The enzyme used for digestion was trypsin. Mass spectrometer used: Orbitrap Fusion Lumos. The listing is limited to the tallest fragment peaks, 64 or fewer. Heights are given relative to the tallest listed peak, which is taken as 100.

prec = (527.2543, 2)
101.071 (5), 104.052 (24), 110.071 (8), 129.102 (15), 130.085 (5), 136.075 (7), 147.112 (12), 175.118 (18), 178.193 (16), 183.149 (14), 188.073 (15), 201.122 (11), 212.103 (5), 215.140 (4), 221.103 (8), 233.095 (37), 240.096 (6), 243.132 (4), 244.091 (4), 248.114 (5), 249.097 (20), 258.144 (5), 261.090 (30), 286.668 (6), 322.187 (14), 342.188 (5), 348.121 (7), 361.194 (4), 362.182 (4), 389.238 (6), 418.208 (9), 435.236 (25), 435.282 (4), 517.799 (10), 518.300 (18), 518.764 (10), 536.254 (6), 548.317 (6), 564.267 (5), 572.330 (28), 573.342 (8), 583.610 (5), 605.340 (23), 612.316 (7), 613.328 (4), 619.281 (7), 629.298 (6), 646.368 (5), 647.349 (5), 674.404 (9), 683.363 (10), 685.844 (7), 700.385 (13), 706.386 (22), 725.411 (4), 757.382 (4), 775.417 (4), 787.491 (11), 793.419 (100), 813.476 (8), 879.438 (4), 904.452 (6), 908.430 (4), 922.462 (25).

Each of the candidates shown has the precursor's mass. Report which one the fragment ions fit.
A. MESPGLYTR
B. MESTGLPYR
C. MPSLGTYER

B, that is, MESTGLPYR. The b and y ion matches total 6 for A, 10 for B and 2 for C.

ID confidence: confident
Peaks accounted for:
| m/z | ion |
|---|---|
| 793.419 | y7+ |
| 233.095 | a2+ |
| 261.090 | b2+ |
| 922.462 | y8+ |
| 435.236 | y3+ |
| 104.052 | immonium M |
| 605.340 | y5+ |
| 706.386 | y6+ |
| 175.118 | y1+ |
| 418.208 | y3-NH3+ |
| 348.121 | b3+ |
| 136.075 | immonium Y |
| 619.281 | b6+ |
| 548.317 | y4+ |
| 904.452 | y8-H2O+ |
| 775.417 | y7-H2O+ |